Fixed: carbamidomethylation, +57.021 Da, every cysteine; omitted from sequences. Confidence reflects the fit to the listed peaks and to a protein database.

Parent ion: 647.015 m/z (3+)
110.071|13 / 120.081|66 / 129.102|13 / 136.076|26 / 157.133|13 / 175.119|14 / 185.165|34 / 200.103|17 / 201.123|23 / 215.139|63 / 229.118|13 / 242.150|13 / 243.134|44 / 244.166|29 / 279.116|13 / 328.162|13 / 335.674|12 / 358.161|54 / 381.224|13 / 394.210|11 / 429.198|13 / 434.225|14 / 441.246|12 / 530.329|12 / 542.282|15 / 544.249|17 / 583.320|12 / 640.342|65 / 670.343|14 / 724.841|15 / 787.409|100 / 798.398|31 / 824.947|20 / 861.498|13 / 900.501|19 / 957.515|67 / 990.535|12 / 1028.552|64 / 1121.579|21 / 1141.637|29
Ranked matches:
1. LEDIAQQLAGIFGTTHPK (99%)
PTMs: none
Calculated mass: 1938.0211 Da
Intensity explained: 78%
Cleavages seen: 13 of 17
Protein's organism: Dehalobacter restrictus
Cleavage: one end was not made by the enzyme
Ions assigned: 110.07 imm. H, 120.08 imm. F, 129.10 y1-H2O, 200.10 int AQ, 201.12 int DI-CO, 215.14 a2, 229.12 int DI, 242.15 int QL, 243.13 b2, 244.17 y2, 328.16 int AQQ, 358.16 b3, 381.22 y3, 394.21 y7²⁺, 429.20 int EDIA, 441.25 int IAQQ, 542.28 b5, 583.32 y5, 640.34 y6, 670.34 b6, 787.41 y7, 798.40 b7, 900.50 y8, 957.52 y9, 1028.55 y10, 1141.64 y11

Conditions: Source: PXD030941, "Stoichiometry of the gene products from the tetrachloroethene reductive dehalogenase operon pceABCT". The sample under study is from Dehalobacter restrictus. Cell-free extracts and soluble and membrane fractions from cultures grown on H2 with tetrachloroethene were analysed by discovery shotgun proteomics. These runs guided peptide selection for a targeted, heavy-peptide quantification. enzyme=trypsin. These are HCD spectra acquired on Orbitrap Exploris 480.